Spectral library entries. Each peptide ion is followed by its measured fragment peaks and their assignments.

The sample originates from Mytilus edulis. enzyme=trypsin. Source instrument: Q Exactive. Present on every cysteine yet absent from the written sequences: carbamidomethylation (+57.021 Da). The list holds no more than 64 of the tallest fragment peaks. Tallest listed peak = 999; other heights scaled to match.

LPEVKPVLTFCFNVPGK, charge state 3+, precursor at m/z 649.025
136.075	126	?
147.112	145	y1
156.076	33	?
159.091	78	?
169.133	97	internal PV-CO
175.118	100	?
183.148	102	a2
185.163	32	?
197.128	136	internal PV
199.107	126	internal PE-CO
201.123	86	?
204.134	236	y2
211.144	88	b2
215.139	80	internal LT
221.128	100	?
223.107	33	?
227.102	267	internal PE
228.170	40	internal VK
231.113	36	?
262.118	50	internal FN
272.172	82	?
280.111	44	internal FC-CO
283.174	50	y3-H2O
301.154	36	?
301.186	999	y3
308.106	151	internal FC
310.211	44	internal PVL
311.700	49	?
326.172	211	internal PEV
340.186	121	b3
368.241	250	?
400.255	97	y4
411.260	51	a4
422.148	201	internal CFN
438.167	38	?
439.253	39	b4
454.265	109	internal PEVK
477.239	86	?
483.292	42	?
493.223	38	?
514.294	91	y5
521.218	84	internal CFNV
537.240	112	?
567.347	43	b5
569.214	34	internal FCFN
571.319	93	?
576.308	34	?
631.312	38	?
661.371	182	y6
668.288	50	?
689.391	45	?
763.467	105	b7
769.326	40	?
771.425	87	?
776.369	33	?
812.501	32	?
821.396	250	y7
949.555	37	?
968.464	95	y8
969.468	102	y8 isotope
1069.516	125	y9
1078.544	80	?
1118.607	37	?
1378.717	95	y12
Confidence in the match: confident